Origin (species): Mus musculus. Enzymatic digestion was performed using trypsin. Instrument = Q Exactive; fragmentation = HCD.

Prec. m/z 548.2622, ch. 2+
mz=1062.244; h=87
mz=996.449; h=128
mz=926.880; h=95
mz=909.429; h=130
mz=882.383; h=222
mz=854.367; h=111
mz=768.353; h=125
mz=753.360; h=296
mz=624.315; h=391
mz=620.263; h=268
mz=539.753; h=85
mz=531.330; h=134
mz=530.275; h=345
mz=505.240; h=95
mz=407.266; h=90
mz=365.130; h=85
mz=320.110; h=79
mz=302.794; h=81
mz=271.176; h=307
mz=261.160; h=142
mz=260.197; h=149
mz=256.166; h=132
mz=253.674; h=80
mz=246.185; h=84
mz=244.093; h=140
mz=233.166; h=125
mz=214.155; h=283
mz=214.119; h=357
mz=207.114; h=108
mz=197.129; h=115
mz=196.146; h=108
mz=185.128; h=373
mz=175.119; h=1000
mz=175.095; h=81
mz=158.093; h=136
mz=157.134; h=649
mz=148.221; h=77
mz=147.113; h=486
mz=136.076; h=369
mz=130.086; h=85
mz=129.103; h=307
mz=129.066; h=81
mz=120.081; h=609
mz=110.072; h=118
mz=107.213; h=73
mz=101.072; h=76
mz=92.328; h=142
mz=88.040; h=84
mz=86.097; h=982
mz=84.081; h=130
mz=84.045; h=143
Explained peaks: y1 +K at 147.113; y2 +I at 260.197; y3 +F at 407.266; y5 +GC[Carbamidomethyl] at 624.315; y6 +E at 753.360; y8 +NE at 996.449; b2 +VN at 214.119; y1-H2O at 129.103; y1-NH3 at 130.086; parent-NH3++ at 539.753; internal GC[Carbamidomethyl]F at 365.130; imm(E-H2O) at 84.045; imm(K-NH3) at 84.081; imm(L/I) at 86.097; imm(F) at 120.081
Sequence: VNEEGC[Carbamidomethyl]FIK
Posterior probability: 99%
Modified residues: carbamidomethylation on C6 | Mass error: +2.9 ppm | Matched intensity: 39% | Backbone bonds with an ion: 7 of 8 | Organism: Mus musculus | Precursor neutral mass: 1094.510 Da